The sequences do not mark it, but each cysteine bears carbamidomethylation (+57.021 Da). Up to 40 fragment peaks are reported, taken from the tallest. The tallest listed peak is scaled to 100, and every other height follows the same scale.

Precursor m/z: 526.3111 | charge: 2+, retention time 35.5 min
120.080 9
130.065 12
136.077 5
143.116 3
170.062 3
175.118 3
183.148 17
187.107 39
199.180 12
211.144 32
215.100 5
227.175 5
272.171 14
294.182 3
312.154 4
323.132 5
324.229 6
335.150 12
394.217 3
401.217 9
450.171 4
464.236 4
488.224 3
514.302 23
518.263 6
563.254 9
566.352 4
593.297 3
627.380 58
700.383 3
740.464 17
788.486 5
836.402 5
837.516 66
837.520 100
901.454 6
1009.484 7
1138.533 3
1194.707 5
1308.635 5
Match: DVPLLLEPR - confident, 99%
Modified residues: none | Monoisotopic mass: 1050.6073 Da | Precursor error: +0.3 ppm | Explained intensity: 65% | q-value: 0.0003 | Source protein: cytidine deaminase (E5676_scaffold16G002450, A0A5D3CE07) | Residues: 156-164 | Taxon: Cucumis melo | Precursor neutral mass: 1050.608 Da | Residues the ladder does not order: D1-V2
Peak annotations:
120.080 9 n/a
130.065 12 n/a
136.077 5 n/a
143.116 3 n/a
170.062 3 n/a
175.118 3 y1+
183.148 17 internal PL-CO
187.107 39 a2+
199.180 12 internal LL-CO
211.144 32 internal PL
215.100 5 b2+
227.175 5 internal LL
272.171 14 y2+
294.182 3 n/a
312.154 4 b3+
323.132 5 n/a
324.229 6 internal PLL
335.150 12 n/a
394.217 3 n/a
401.217 9 y3+
450.171 4 n/a
464.236 4 n/a
488.224 3 n/a
514.302 23 y4+
518.263 6 n/a
563.254 9 n/a
566.352 4 internal PLLLE
593.297 3 n/a
627.380 58 y5+
700.383 3 n/a
740.464 17 y6+
788.486 5 n/a
836.402 5 n/a
837.516 66 n/a
837.520 100 y7+
901.454 6 n/a
1009.484 7 n/a
1138.533 3 n/a
1194.707 5 n/a
1308.635 5 n/a

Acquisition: The sample derives from Cucumis melo var. momordica. The sample: material: phloem sap extracellular vesicles. Cleavage enzyme: trypsin. Mass spectrometer: TripleTOF 5600.